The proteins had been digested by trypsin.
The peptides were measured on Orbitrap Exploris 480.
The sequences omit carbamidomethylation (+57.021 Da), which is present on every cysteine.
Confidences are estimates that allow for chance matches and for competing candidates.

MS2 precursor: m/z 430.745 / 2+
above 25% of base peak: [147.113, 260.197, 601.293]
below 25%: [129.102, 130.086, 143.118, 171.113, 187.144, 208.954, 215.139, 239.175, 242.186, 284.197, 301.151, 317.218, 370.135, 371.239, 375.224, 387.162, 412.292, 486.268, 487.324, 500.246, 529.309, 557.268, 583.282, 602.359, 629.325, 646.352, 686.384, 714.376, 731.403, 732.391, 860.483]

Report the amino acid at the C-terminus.
Lysine (K)

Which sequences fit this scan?
TLRDDIK
How sure: 98%

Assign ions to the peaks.
601.293 (b5); 147.113 (y1); 260.197 (y2); 129.102 (y1-H2O); 130.086 (y1-NH3); 860.483 (precursor); 714.376 (b6); 242.186 (y2-H2O); 686.384 (a6); 187.144 (a2); 486.268 (b4); 646.352 (y5); 583.282 (b5-H2O); 301.151 (b5(2+)); 215.139 (b2); 500.246 (int LRDD); 387.162 (int RDD); 629.325 (y5-NH3); 371.239 (b3); 375.224 (y3)